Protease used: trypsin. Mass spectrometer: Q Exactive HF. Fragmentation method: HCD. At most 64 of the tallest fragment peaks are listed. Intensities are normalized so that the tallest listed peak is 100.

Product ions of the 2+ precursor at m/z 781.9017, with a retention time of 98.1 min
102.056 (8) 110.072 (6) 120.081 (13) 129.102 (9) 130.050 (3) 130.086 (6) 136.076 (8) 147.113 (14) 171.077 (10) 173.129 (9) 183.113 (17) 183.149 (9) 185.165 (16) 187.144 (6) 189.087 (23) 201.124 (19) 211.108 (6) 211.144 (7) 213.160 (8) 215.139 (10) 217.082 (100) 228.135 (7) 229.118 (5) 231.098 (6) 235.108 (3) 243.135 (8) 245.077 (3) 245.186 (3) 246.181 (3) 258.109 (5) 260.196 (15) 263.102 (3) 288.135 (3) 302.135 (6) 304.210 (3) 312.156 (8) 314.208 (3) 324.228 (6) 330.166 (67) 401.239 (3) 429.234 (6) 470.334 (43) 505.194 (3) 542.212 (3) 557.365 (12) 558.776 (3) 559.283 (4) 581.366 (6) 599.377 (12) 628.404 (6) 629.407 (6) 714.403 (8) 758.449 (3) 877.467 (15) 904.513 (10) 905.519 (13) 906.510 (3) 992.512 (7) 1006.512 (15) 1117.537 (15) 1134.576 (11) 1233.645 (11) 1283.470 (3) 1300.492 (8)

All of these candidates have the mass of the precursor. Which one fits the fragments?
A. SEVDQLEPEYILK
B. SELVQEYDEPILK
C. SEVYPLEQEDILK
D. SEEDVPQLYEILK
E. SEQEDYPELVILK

SELVQEYDEPILK, labeled B. Number of matched b and y ions: 3 for A, 12 for B, 3 for C, 3 for D and 3 for E.

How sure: 0.99
What each peak is: 147.113: y1 +K | 260.196: y2 +L | 470.334: y4 +PI | 599.377: y5 +E | 714.403: y6 +D | 877.467: y7 +Y | 1006.512: y8 +E | 1134.576: y9 +Q | 1233.645: y10 +V | 217.082: b2 +SE | 330.166: b3 +L | 429.234: b4 +V | 129.102: y1-H2O | 130.086: y1-NH3 | 581.366: y5-H2O | 1117.537: y9-NH3 | 312.156: b3-H2O | 189.087: a2 | 401.239: a4 | 183.149: internal-PI-CO | 185.165: internal-LV-CO | 211.144: internal-PI | 213.160: internal-LV | 215.139: internal-EL-CO | 228.135: internal-VQ | 243.135: internal-EL | 245.077: internal-DE | 258.109: internal-QE | 324.228: internal-PIL | 505.194: internal-YDEP | 102.056: imm(E) | 136.076: imm(Y)